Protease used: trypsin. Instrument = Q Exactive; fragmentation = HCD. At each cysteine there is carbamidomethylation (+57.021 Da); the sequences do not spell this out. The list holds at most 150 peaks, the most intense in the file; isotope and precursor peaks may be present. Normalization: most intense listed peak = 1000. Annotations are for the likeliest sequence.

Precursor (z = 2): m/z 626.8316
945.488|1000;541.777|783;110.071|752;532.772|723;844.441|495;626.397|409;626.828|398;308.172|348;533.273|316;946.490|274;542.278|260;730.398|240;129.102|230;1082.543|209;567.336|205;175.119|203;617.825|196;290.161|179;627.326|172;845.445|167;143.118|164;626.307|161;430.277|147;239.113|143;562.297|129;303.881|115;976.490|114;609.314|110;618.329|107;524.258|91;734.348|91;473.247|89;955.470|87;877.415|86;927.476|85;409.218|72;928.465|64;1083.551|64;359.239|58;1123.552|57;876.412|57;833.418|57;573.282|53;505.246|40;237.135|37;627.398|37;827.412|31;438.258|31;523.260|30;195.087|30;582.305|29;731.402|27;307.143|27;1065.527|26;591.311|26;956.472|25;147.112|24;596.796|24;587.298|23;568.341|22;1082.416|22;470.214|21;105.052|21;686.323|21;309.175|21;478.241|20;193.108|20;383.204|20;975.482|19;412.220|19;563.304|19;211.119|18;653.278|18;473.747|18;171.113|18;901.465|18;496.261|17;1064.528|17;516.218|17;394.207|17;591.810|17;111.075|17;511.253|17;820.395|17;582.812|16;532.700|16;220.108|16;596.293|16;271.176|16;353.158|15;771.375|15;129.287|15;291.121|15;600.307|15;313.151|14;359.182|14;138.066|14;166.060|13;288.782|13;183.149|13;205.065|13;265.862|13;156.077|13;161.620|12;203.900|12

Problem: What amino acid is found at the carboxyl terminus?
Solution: Arginine, i.e. R.

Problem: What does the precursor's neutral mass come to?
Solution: Applying (m/z − 1.00728) × 2 yields 1251.649 Da.

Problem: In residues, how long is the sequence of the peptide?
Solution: 11 amino acid residues.

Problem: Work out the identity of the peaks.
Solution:
945.488 y(8)
541.777 y(9)++
110.071 imm H
532.772 y(9)-H2O++
844.441 y(7)
626.828 p++
308.172 b(3)
533.273 y(9)-H2O++ isotope
946.490 y(8) isotope
542.278 y(9)++ isotope
730.398 y(6)
1082.543 y(9)
567.336 y(5)
175.119 y(1)
617.825 p-H2O++
290.161 b(3)-H2O
627.326 p++ isotope
845.445 y(7) isotope
143.118 a(2)
430.277 y(4)
239.113 int HT
618.329 p-H2O++ isotope
473.247 y(8)++
927.476 y(8)-H2O
409.218 b(4)
928.465 y(8)-NH3
1083.551 y(9) isotope
359.239 y(3)
876.412 b(8)-H2O
505.246 b(5)-H2O
237.135 int VH
827.412 y(7)-NH3
523.260 b(5)
582.305 y(10)-H2O++
731.402 y(6) isotope
1065.527 y(9)-NH3
591.311 y(10)++
568.341 y(5) isotope
686.323 b(6)
309.175 b(3) isotope
211.119 int HT-CO
473.747 y(8)++ isotope
171.113 b(2)
1064.528 y(9)-H2O
516.218 int HTNY
591.810 y(10)++ isotope
111.075 imm H isotope
582.812 y(10)-H2O++ isotope
271.176 y(2)-NH3
353.158 int HTN

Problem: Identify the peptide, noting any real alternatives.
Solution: AVHTNYHAALR
Est. probability: 99%